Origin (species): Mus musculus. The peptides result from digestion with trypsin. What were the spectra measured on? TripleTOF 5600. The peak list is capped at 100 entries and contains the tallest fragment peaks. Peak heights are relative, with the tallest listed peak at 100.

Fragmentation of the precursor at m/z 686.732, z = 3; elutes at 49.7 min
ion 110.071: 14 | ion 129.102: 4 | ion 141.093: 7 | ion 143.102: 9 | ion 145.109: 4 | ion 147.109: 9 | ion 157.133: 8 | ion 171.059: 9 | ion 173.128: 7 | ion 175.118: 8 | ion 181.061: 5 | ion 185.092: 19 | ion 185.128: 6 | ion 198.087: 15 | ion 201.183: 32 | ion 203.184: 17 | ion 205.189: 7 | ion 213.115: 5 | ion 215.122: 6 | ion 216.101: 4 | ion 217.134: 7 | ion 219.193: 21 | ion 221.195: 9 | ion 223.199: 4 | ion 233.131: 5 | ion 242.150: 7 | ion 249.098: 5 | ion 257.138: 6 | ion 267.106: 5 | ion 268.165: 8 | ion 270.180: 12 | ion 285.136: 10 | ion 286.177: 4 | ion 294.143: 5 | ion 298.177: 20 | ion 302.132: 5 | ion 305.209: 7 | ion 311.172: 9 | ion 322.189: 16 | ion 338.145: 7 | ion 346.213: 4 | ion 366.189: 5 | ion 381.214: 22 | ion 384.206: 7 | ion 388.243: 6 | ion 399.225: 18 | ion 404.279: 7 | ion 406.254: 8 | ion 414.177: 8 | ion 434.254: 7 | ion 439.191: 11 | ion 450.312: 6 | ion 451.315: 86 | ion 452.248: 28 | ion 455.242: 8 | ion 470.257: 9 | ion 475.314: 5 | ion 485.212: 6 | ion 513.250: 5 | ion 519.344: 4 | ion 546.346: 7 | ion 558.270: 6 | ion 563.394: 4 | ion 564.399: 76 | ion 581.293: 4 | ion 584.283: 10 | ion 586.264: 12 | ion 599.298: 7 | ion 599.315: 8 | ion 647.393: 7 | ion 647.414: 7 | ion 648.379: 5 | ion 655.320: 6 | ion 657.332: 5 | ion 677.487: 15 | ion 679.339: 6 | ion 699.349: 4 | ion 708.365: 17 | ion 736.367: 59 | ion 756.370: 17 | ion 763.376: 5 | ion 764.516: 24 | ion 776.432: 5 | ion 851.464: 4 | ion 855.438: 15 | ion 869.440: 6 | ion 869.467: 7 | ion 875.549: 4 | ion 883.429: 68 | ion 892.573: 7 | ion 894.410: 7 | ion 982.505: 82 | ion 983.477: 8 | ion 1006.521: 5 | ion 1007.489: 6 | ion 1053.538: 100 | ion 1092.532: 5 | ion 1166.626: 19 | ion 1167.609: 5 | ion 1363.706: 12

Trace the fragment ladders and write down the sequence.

Taking the precursor at m/z 686.732 with its charge of 3+, we get a neutral mass of 2057.174 Da.

Starting from water plus a proton (19.018), the y series reads from the C-terminus:
y1 451.315: +432.297 = K(+304.21)
y2 564.399: +113.084 = L/I
y3 677.487: +113.088 = L/I
y4 764.516: +87.029 = S
y5 892.573: +128.057 = Q
Interval from the last y ion to the full peptide (MH+): 1165.61 = a gap of unknown composition

Series: b; read from: N-terminus; start: a proton (1.007):
b2 185.092: +184.085 = a gap (could be P + S, in either order)
b3 298.177: +113.085 = L/I
b4 399.225: +101.048 = T
b5 470.257: +71.032 = A
b6 599.298: +129.041 = E
b7 736.367: +137.069 = H
b8 883.429: +147.062 = F
b9 982.505: +99.076 = V
b10 1053.538: +71.033 = A
b11 1166.626: +113.088 = L/I

Result: [184.085 Da]LTAEHFVALQSLLK[iTRAQ8plex], incomplete where a mass is shown. Read L as L or I.

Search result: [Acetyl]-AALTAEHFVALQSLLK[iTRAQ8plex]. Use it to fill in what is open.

184.085: [Acetyl]-AA, 184.085 by calculation
Its calculated mass is 2057.183 Da, and the precursor gives 2057.174.

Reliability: 99%
Marked peaks: 451.315 [y1 +K[iTRAQ8plex]]; 564.399 [y2 +L]; 677.487 [y3 +L]; 764.516 [y4 +S]; 892.573 [y5 +Q]; 185.092 [b2 +[Acetyl]-AA]; 298.177 [b3 +L]; 399.225 [b4 +T]; 470.257 [b5 +A]; 599.298 [b6 +E]; 736.367 [b7 +H]; 883.429 [b8 +F]; 982.505 [b9 +V]; 1053.538 [b10 +A]; 1166.626 [b11 +L]; 875.549 [y5-NH3]; 381.214 [b4-H2O]; 452.248 [b5-H2O]; 581.293 [b6-H2O]; 1363.706 [b13-H2O]; 270.180 [a3]; 708.365 [a7]; 855.438 [a8]; 157.133 [int(AL-CO)]; 185.128 [int(AL)]; 242.150 [int(LQ)]; 257.138 [int(HF-CO)]; 268.165 [int(ALT-H2O)]; 285.136 [int(HF)]; 286.177 [int(ALT)]; 338.145 [int(AEH)]; 384.206 [int(HFV)]; 414.177 [int(EHF)]; 439.191 [int(TAEH)]; 455.242 [int(HFVA)]; 485.212 [int(AEHF)]; 513.250 [int(EHFV)]; 110.071 [immonium H]